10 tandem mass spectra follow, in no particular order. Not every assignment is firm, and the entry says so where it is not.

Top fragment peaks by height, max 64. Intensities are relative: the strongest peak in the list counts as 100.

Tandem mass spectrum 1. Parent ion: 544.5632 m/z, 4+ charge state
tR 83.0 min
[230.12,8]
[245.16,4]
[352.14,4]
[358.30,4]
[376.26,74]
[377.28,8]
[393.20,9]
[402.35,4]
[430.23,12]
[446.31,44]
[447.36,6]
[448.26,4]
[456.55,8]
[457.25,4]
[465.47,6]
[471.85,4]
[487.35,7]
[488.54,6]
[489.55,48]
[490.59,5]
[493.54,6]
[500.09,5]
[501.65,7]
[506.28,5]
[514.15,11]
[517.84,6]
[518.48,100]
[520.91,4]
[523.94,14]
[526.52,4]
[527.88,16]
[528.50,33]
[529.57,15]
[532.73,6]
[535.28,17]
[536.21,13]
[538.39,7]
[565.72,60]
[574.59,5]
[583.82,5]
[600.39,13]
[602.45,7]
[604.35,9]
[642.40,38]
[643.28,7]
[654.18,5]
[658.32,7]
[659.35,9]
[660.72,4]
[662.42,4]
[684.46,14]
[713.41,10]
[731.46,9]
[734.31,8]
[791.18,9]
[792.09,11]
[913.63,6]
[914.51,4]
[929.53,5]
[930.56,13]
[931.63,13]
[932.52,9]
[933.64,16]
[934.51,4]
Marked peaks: none made
Proposed peptide: no reliable match

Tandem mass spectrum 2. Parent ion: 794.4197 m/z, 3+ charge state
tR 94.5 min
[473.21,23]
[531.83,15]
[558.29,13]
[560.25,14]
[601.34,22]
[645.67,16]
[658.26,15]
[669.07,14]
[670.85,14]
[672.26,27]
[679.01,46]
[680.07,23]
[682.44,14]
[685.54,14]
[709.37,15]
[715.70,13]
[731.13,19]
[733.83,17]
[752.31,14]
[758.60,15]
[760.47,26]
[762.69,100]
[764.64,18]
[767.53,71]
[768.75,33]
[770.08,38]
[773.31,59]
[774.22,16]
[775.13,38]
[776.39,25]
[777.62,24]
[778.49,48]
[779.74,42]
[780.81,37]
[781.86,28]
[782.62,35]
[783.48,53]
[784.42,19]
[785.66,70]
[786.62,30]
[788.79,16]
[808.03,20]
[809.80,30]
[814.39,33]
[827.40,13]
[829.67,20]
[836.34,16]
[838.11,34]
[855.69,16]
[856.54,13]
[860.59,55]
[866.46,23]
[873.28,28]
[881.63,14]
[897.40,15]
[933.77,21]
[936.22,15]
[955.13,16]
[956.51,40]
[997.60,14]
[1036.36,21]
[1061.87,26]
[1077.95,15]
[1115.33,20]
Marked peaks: none made
Proposed peptide: unidentified

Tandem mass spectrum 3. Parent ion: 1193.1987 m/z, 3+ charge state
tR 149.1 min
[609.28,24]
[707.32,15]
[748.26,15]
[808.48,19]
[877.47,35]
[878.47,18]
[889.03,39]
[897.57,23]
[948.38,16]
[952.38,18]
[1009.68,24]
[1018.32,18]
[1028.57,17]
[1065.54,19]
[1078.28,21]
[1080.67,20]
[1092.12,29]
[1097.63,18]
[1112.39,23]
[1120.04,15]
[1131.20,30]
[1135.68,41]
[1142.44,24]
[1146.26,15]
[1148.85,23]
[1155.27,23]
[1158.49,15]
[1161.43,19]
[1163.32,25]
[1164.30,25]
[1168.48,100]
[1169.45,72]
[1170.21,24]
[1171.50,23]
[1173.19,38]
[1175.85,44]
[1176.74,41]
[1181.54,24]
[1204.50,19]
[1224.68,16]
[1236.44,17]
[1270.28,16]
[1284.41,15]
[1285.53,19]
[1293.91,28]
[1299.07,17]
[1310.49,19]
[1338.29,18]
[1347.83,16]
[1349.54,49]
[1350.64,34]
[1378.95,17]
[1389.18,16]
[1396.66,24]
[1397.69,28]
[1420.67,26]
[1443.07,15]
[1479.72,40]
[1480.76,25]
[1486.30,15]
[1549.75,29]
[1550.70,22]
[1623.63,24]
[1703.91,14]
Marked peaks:
609.28  y5
952.38  y8 +DDI
1168.48  y10 +SE
1396.66  y12 +DI
1171.50  y20^2
1293.91  y22^2 +DE
707.32  b4
877.47  b6 +AV
1349.54  b10
1549.75  b12 +EA
889.03  b14^2 +NL
1018.32  b16^2 +EE
1236.44  b9 or y21^2
878.47  b6 M+1
1169.45  y10 M+1
1350.64  b10 M+1
1550.70  b12 M+1
Proposed peptide: [TMT6plex]-ADYQAVDDEIEANLEEFDISEDDIDDGFR - probable, 90%
Chemical formula: C150[13C]4H226N35[15N]O62
Calculated mass: 3576.5743 Da
Mass error: -0.0 ppm
Residues whose order the peaks leave open: A1-Q4, A5-V6, D8-E9, E11-A12, N13-L14, D18-I19, S20-E21, D22-I24, D25-R29

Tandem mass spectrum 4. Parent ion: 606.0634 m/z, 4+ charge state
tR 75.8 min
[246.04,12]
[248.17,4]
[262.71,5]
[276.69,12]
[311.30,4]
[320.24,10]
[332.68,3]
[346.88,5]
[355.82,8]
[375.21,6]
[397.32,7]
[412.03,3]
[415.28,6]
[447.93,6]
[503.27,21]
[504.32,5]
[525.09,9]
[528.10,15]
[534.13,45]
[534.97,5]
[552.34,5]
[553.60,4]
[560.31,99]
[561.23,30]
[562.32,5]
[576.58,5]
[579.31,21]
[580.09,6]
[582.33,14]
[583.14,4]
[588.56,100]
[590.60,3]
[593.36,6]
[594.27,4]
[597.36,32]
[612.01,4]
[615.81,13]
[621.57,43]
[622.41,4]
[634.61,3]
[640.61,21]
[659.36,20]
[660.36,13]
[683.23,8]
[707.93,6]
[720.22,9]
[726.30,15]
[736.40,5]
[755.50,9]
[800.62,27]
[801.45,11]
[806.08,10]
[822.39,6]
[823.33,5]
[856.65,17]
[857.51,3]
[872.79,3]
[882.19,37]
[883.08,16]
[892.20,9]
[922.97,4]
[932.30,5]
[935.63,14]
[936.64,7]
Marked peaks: none made
Proposed peptide: not identified

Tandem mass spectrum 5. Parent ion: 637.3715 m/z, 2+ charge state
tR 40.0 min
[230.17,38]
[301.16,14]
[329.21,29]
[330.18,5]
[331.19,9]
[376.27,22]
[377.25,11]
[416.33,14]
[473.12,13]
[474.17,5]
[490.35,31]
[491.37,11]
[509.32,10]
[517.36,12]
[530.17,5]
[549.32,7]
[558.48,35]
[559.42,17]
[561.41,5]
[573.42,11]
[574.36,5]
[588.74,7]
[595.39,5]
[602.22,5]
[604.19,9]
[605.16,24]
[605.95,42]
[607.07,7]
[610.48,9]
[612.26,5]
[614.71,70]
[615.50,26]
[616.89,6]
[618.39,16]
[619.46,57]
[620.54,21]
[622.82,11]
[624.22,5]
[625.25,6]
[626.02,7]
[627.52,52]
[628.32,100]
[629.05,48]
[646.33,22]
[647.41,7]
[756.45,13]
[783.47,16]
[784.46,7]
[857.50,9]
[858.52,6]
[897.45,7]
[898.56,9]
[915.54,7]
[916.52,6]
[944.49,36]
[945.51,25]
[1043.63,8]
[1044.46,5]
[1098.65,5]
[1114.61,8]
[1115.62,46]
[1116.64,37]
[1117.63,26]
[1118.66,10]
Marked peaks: none made
Proposed peptide: no confident match

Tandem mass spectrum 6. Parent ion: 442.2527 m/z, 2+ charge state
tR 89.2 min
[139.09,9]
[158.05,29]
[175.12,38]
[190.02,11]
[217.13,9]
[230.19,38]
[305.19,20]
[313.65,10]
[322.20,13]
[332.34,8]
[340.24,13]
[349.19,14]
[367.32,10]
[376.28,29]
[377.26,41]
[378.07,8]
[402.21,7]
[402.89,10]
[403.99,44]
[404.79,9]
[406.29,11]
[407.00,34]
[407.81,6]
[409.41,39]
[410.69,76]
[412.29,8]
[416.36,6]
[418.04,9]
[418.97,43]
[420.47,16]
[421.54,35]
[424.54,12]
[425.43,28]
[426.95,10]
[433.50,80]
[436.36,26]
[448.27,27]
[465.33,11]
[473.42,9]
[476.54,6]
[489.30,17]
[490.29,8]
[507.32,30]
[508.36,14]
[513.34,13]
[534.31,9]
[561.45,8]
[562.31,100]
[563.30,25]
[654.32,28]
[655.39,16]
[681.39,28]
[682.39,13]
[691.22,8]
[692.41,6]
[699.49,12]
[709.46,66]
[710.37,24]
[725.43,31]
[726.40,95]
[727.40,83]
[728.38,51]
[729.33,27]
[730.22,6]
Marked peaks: none made
Proposed peptide: unassigned

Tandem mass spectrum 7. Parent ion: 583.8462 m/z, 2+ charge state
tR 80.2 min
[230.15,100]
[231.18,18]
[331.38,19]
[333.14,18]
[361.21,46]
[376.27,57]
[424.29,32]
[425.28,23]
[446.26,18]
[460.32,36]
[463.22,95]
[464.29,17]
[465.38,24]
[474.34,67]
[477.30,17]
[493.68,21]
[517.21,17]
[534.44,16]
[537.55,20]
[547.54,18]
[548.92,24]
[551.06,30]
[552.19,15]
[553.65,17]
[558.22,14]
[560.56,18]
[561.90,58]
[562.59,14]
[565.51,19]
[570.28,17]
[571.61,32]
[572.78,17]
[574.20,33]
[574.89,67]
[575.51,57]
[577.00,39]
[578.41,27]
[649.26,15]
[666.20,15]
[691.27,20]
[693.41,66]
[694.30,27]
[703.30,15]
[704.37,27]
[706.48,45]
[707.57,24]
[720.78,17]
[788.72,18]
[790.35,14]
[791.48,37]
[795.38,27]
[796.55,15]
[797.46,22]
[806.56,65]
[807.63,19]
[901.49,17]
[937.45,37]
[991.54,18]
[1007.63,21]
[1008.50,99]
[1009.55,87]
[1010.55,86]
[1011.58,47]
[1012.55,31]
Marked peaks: none made
Proposed peptide: no confident match

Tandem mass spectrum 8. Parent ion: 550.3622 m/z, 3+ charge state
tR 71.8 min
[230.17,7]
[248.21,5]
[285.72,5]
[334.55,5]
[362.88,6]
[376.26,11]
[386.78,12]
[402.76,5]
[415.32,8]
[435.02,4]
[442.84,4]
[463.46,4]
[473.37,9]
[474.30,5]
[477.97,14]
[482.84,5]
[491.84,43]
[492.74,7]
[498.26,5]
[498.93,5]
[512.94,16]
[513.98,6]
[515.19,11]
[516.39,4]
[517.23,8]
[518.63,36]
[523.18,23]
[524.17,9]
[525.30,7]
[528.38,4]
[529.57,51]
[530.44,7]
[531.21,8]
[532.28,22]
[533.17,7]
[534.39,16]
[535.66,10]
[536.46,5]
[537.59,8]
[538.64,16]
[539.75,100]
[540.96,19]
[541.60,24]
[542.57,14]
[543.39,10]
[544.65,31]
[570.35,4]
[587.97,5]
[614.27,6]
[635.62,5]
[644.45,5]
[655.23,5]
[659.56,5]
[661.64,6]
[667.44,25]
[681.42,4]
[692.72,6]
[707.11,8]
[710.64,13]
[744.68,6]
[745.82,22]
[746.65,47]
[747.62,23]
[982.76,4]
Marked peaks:
376.26  y1 +K[TMT6plex]
473.37  y2 +P
570.35  y3 +P
667.44  y4 +P
644.45  b2 +[TMT6plex]-K[TMT6plex]G
386.78  b3^2 +Q
982.76  b5 +PL
491.84  b5^2
544.65  precursor-18^3
Proposed peptide: [TMT6plex]-K[TMT6plex]GQPLPPPK[TMT6plex] - probable, 90%
Chemical formula: C69[13C]12H136N15[15N]3O17
Calculated mass: 1648.0644 Da
Mass error: +0.2 ppm
Residues whose order the peaks leave open: K1-G2, P4-L5

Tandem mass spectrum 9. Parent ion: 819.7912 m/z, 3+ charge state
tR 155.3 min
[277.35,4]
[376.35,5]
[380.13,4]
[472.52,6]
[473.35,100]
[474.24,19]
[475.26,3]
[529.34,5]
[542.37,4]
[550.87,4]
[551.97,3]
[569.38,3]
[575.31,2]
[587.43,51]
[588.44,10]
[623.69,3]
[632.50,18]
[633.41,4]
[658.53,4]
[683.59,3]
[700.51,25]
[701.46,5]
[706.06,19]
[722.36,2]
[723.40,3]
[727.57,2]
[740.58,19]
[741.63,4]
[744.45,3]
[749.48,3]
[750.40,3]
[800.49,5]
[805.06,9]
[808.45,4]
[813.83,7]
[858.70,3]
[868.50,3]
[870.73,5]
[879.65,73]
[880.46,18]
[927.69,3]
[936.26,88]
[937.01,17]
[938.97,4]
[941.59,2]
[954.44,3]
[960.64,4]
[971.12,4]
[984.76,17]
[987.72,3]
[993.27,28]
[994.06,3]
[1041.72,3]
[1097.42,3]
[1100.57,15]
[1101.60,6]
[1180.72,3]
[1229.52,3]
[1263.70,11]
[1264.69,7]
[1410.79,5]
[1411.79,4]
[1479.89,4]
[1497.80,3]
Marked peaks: none made
Proposed peptide: unidentified

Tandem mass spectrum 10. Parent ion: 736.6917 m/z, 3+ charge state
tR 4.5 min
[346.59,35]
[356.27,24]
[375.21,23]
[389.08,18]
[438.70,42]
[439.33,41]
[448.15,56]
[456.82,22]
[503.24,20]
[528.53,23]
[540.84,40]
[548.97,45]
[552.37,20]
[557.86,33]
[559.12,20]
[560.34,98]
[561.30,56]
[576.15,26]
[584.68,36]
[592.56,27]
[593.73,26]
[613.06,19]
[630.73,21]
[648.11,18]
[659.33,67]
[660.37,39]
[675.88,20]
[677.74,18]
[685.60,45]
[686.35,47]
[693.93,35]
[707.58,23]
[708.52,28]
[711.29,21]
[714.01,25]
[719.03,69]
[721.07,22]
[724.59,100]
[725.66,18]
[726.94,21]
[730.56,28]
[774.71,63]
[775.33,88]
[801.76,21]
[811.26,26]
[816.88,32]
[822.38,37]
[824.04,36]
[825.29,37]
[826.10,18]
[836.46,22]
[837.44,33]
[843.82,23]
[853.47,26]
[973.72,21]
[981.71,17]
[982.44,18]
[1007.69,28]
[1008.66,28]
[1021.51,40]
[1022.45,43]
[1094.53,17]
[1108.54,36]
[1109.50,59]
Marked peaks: none made
Proposed peptide: no peptide assigned

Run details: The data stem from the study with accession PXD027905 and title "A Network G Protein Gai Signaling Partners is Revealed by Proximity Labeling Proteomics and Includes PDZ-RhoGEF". The specimen is from Homo sapiens. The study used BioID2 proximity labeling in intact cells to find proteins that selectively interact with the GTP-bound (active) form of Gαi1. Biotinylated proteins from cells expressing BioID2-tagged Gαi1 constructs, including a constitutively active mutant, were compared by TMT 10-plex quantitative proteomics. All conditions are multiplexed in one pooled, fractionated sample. The protease here was trypsin. Spectra from Orbitrap Fusion, fragmentation method CID. The fragment scans are low resolution (about ±0.5 m/z).